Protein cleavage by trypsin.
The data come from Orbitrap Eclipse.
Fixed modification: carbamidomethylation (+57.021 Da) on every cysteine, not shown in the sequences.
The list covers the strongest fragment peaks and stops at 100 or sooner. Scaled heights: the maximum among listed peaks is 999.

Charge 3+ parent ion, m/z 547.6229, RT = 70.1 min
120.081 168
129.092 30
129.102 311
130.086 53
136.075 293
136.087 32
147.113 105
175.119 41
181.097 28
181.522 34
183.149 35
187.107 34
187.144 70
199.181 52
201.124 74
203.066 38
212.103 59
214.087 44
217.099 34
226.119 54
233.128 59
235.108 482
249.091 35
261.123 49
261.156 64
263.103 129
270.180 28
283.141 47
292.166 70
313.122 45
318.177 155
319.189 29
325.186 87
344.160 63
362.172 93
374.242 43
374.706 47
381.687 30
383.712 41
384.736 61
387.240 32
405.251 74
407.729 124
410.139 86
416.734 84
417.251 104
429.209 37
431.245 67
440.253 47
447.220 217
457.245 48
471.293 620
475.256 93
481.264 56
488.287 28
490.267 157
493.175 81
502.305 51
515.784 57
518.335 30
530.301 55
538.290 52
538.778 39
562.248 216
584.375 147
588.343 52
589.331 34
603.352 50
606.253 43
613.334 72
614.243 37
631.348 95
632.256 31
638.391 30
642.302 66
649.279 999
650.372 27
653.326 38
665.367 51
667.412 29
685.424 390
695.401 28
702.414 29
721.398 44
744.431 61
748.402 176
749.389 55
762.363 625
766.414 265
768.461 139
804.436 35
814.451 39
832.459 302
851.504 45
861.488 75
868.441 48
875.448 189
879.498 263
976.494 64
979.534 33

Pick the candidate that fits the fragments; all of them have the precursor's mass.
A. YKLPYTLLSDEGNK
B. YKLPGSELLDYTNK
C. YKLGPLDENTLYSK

Final answer: A, YKLPYTLLSDEGNK. The b and y ion matches total 18 for A, 5 for B and 3 for C.

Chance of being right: 99%
Ion assignments:
m/z 129.102: y1-H2O
m/z 130.086: y1-NH3
m/z 136.075: immonium Y
m/z 147.113: y1
m/z 201.124: internal-LS
m/z 203.066: internal-SD
m/z 233.128: internal-PY-CO
m/z 261.123: internal-PY
m/z 261.156: y2
m/z 292.166: b2
m/z 318.177: y3
m/z 344.160: internal-PYT-H2O
m/z 362.172: internal-PYT
m/z 374.706: b6-H2O++
m/z 381.687: y7++
m/z 383.712: b6++
m/z 387.240: b3-H2O
m/z 405.251: b3
m/z 429.209: y4-H2O
m/z 431.245: b7-H2O++
m/z 440.253: b7++
m/z 447.220: y4
m/z 475.256: internal-LPYT
m/z 502.305: b4
m/z 562.248: y5
m/z 588.343: internal-PYTLL
m/z 632.256: y6-NH3
m/z 649.279: y6
m/z 665.367: b5
m/z 748.402: b6-H2O
m/z 749.389: b6-NH3
m/z 762.363: y7
m/z 766.414: b6
m/z 851.504: a7
m/z 861.488: b7-H2O
m/z 875.448: y8
m/z 879.498: b7
m/z 976.494: y9